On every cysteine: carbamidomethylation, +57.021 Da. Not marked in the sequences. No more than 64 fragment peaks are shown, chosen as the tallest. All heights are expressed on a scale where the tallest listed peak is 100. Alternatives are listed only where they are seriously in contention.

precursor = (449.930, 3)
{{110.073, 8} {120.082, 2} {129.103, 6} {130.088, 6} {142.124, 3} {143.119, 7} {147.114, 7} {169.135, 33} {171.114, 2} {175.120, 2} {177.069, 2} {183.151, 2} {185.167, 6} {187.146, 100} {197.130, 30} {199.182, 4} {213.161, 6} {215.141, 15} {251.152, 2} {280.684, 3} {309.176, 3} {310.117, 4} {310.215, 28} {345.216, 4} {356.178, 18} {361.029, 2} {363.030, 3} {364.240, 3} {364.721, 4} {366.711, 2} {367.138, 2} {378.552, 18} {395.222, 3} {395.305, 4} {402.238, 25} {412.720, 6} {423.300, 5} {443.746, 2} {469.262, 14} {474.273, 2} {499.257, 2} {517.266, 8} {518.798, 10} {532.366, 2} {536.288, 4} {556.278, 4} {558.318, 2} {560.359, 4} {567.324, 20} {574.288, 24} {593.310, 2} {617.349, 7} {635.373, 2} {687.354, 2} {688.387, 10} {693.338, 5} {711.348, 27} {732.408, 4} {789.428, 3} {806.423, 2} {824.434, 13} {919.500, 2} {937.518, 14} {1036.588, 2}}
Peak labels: 110.073: imm. H | 129.103: y1-H2O | 130.088: y1-NH3 | 147.114: y1 | 185.167: VL-CO internal | 187.146: a2 | 197.130: b2-H2O | 213.161: VL internal | 215.141: b2 | 251.152: IH internal | 310.117: HGN[Deamidated] internal | 310.215: LPV internal | 345.216: y3 | 356.178: y7^2 | 364.240: LIH internal | 367.138: HGN[Deamidated]G internal | 378.552: y11^3 | 402.238: y4 | 412.720: y8^2 | 423.300: LPVL internal | 469.262: y9^2 | 499.257: y5-H2O | 517.266: y5 | 518.798: y10^2 | 556.278: y6-H2O | 558.318: y11-H2O^2 | 560.359: PVLIH internal | 567.324: y11^2 | 574.288: y6 | 693.338: y7-H2O | 711.348: y7 | 806.423: y8-H2O | 824.434: y8 | 919.500: y9-H2O | 937.518: y9 | 1036.588: y10
Peptide call: TLPVLIHGN[Deamidated]GPTK
Posterior probability: 99%
Modifications: deamidation on N9
Calculated mass: 1346.7558 Da
Observed mass: 1346.768 Da
Stretches of unproven order: T1-L2, P11-T12

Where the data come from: The analysed material came from Homo sapiens. Ions fragmented via HCD.